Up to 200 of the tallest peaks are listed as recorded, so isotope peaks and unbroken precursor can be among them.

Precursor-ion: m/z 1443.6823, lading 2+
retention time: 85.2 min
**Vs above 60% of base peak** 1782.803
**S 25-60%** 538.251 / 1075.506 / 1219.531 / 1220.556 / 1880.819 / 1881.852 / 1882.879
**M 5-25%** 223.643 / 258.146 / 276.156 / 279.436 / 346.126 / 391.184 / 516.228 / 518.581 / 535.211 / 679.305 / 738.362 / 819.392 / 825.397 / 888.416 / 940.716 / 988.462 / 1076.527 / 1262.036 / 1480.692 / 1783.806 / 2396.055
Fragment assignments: y2 = 276.16, y3 = 391.18, y4 = 538.25, y6 = 738.36, y7 = 825.40, y8 = 988.46, y9 = 1075.51, y11 = 1219.53, y16 = 1782.80, y17 = 1881.85, y2-18 = 258.15, b9-18 = 888.42, int(TED) = 346.13, y16 isotope = 1783.81
Match: GVLGYTEDAVVSTDFLGSSYSSIFDEK, probability 0.90
Formula: C129H192N28O47
Theoretical neutral mass: 2885.3495 Da
Precursor error: +0.2 ppm
Matched intensity: 59%
Bonds covered: 10 of 26
Protein match: Glyceraldehyde-3-phosphate dehydrogenase (TDH3, Q5ADM7)
Position in protein: 271-297

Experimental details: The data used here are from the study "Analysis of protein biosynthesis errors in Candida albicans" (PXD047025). The biological material was derived from Candida albicans. Experimental condition: strain: T0; genotype: wild type; material: cells; medium: YPD; time: exponential phase (OD 1.0-1.5). The protease here was trypsin. Acquisition instrument: Q Exactive.